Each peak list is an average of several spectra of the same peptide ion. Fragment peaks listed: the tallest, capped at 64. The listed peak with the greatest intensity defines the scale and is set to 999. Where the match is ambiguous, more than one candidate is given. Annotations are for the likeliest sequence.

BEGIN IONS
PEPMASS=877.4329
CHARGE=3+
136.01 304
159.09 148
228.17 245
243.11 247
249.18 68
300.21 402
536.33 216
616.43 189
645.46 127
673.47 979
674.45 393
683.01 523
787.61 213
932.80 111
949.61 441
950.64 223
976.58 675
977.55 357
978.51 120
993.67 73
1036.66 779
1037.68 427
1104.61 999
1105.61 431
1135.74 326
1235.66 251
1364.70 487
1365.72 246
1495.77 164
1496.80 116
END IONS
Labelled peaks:
ion	m/z
y5	616.43
y6 +G	673.47
y8 +YL	949.61
y9 +S	1036.66
y10 +V	1135.74
b5	536.33
b9	976.58
b10 +Q	1104.61
b11 +M	1235.66
b12 +E	1364.70
b12 2+	683.01
b13 +M	1495.77
Imm-Y	136.01
y6 M+1	674.45
y8 M+1	950.64
b9 M+1	977.55
y9 M+1	1037.68
b10 M+1	1105.61
b12 M+1	1365.72
b13 M+1	1496.80
Proposed sequence: HLVEGPEDVQMEMVSYLGELVQK (confidence 90%)
Mods: none | Calculated monoisotopic mass: 2629.2768 Da | Matched intensity: 83% | Cleavages seen: 10 of 22

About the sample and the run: The sample was sourced from Zea mays. Dissociation method: HCD. Fragment m/z values are accurate only to about 0.5.